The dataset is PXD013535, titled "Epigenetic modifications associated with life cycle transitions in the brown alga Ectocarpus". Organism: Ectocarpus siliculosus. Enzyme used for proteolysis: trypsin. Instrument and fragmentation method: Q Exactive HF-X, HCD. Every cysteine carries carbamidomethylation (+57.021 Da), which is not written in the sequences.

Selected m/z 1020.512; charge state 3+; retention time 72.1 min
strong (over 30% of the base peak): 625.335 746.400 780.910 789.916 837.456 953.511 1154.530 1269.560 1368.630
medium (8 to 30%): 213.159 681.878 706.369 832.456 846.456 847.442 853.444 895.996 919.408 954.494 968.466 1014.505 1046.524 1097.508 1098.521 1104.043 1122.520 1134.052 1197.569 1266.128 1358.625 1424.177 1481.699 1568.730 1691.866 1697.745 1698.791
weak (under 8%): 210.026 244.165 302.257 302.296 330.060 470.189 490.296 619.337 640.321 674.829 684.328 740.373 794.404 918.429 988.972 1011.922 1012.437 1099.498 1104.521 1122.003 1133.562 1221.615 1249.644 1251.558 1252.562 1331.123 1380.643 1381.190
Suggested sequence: VLSTQHQARVEIESLVDGEDFSETLTR (secure, 99%)
Modifications: none | Chemical formula: C130H211N37O48 | Calculated monoisotopic mass: 3058.5207 Da | Bond coverage: 17 of 26 | Species: Ectocarpus siliculosus | Neutral mass: 3058.514 Da | Residues the ladder does not order: V1-L2, S3-Q5, A8-E11, T24-R27
Peak labels: 213.159 = b2, 490.296 = y4, 619.337 = y5, 625.335 = b11++, 681.878 = b12++, 706.369 = y6, 746.400 = b13++, 780.910 = b14-H2O++, 789.916 = b14++, 794.404 = b7, 837.456 = b15-H2O++, 846.456 = b15++, 847.442 = b8-H2O, 853.444 = y7, 895.996 = b16++, 953.511 = b17++, 968.466 = y8, 1014.505 = parent-H2O+++, 1046.524 = b19++, 1097.508 = y9, 1098.521 = y9 iso1, 1104.043 = b20++, 1133.562 = y20++, 1154.530 = y10, 1197.569 = y21++, 1249.644 = b11, 1251.558 = y11-H2O, 1252.562 = y11-H2O iso1, 1266.128 = y22++, 1269.560 = y11, 1368.630 = y12, 1424.177 = y25++, 1481.699 = y13, 1568.730 = y14